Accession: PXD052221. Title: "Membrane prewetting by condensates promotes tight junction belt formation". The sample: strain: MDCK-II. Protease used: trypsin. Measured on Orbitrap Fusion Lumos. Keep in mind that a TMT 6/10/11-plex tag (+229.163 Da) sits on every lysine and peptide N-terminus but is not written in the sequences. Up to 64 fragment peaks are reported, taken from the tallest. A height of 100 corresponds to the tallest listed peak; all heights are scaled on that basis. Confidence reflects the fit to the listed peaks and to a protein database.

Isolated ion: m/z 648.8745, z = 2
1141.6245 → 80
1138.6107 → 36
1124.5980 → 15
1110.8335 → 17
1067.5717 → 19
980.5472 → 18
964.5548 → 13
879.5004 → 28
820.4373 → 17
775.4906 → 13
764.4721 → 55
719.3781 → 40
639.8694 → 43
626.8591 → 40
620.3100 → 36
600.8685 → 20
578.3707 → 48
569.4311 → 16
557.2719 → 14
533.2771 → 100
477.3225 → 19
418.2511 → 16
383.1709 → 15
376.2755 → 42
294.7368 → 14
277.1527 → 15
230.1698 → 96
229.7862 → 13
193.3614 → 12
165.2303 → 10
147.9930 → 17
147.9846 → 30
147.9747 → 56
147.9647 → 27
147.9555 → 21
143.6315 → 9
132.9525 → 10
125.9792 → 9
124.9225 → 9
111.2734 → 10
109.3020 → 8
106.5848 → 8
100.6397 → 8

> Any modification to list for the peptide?
No, there is none to report.

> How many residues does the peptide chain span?
Length: 8 residues.

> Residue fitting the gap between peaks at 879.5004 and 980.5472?
Observed difference: 101.0468. Matching residue: threonine (T). Residue mass: 101.0477.

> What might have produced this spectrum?
STDSVTTK
P(correct): 0.99

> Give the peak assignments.
intact tag (230.17) | y1 (376.28) | b2 (418.25) | y2 (477.32) | b3 (533.28) | y3 (578.37) | b4 (620.31) | precursor-H2O++ (639.87) | b5 (719.38) | y5 (764.47) | y6 (879.50) | y7 (980.55)

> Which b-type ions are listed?
b2, b3, b4 and b5.

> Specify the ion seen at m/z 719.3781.
You are looking at b5 at m/z 719.3781, which corresponds to the first 5 residues (STDSV), charge 1+.

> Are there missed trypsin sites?
Missed cleavages: none.

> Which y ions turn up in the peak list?
y1, y2, y3, y5, y6 and y7.